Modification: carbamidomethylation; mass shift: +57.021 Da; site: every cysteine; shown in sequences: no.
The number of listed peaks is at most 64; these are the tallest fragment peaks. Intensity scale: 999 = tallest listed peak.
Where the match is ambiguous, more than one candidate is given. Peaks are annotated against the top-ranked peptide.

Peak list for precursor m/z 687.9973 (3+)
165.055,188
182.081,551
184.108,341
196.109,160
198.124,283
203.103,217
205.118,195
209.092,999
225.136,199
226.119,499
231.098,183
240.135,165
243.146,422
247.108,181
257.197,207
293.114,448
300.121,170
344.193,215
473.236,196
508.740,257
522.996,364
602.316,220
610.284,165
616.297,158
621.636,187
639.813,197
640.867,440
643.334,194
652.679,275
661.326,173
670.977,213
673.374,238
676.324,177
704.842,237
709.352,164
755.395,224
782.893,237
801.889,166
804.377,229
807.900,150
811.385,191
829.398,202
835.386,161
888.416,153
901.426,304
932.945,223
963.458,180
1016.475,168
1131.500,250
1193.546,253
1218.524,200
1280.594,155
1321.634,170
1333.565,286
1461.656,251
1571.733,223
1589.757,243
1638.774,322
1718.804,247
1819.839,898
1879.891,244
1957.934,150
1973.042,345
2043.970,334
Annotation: y1 +Y at 182.08, y6 at 755.40, y8 +CT at 1016.48, y8^2+ at 508.74, y9 +D at 1131.50, y10 +S at 1218.52, y11 +D at 1333.57, y12 +K at 1461.66, y13 +K at 1589.76, y14 +E at 1718.80, y15 +T at 1819.84, b2 +NK at 243.15, b3 +T at 344.19, b4 +E at 473.24, y2-18 at 293.11, y13-18 at 1571.73, y15-18^2+ at 901.43, b2-18 at 225.14, b2-17 at 226.12
Candidates:
- NKTEKKDSDCTKKSTEY (near certain, 99%)
PTMs: only the fixed ones
Explained intensity: 37%
Cleavages seen: 10 of 16

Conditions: organism=Caenorhabditis elegans. Recorded for this sample: strain: syp-4::ha(ie29); gfp::cosa-1(meIs8); genotype: HA-tagged SYP-4, GFP-tagged COSA-1; material: meiotic nuclei from germline; time: young adult (48 hours after L1); medium: peptone-enriched nematode growth medium with E. coli OP50; treatment: bait: anti-HA antibody (SYP-4::HA); extract: anti-HA immunoprecipitation, in-gel digestion. Proteolysis was carried out with chymotrypsin.